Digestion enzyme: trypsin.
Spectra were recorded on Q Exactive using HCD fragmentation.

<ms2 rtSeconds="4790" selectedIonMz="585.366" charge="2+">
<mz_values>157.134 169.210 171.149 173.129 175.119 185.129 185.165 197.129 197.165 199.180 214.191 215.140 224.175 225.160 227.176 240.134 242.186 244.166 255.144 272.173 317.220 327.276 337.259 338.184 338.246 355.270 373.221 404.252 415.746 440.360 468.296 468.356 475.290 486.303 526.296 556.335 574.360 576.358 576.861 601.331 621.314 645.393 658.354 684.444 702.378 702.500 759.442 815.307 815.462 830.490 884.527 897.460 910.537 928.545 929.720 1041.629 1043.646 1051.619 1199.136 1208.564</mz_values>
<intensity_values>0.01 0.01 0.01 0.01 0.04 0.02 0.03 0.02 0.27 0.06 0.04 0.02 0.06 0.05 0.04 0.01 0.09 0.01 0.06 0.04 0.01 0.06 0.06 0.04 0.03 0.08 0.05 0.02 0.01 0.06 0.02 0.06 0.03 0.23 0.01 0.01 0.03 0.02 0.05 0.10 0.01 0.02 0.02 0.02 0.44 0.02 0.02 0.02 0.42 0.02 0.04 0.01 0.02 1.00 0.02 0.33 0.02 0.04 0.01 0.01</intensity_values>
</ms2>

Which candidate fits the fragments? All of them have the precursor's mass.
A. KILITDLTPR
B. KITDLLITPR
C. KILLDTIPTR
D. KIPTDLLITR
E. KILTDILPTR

Answer: A, KILITDLTPR. For the b and y ions, the match counts are 12 for A, 7 for B, 10 for C, 4 for D and 8 for E.

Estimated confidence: confident
Peak identities: 175.119 = y(1) | 197.129 = internal-IT-H2O | 199.180 = internal-IL-CO | 214.191 = a(2) | 215.140 = internal-IT | 224.175 = b(2)-H2O | 225.160 = b(2)-NH3 | 227.176 = internal-IL | 242.186 = b(2) | 255.144 = y(2)-NH3 | 272.173 = y(2) | 327.276 = a(3) | 337.259 = b(3)-H2O | 338.246 = b(3)-NH3 | 355.270 = b(3) | 373.221 = y(3) | 440.360 = a(4) | 468.296 = y(4)-H2O | 468.356 = b(4) | 486.303 = y(4) | 576.358 = parent-H2O(2+) | 601.331 = y(5) | 702.378 = y(6) | 815.462 = y(7) | 910.537 = y(8)-H2O | 928.545 = y(8) | 1041.629 = y(9)